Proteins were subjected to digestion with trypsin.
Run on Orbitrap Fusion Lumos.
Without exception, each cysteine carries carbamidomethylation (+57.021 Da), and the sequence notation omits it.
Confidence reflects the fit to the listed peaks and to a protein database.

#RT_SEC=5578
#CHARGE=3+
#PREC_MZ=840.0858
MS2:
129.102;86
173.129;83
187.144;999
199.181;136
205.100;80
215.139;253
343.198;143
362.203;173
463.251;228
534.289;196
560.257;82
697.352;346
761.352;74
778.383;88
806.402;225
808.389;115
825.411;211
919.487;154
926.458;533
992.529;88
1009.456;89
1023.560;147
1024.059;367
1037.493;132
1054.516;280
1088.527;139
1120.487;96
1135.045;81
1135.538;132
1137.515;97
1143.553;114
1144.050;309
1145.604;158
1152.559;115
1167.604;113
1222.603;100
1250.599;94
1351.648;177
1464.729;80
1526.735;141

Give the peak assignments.
y3 = 362.20, y4 = 463.25, y5 = 534.29, y6 = 697.35, y7 = 825.41, y8 = 926.46, y9 = 1054.52, y10 = 1167.60, y13 = 1526.74, y19^2 = 1088.53, y20^2 = 1152.56, y21^3 = 806.40, b2 = 215.14, b3 = 343.20, b11 = 1222.60, b12 = 1351.65, b13 = 1464.73, y1-H2O = 129.10, y7-NH3 = 808.39, y9-NH3 = 1037.49, y20-H2O^2 = 1143.55, y20-NH3^2 = 1144.05, a2 = 187.14

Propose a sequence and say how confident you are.
1) TIQADLNHVTEELQTQYATSQK	secure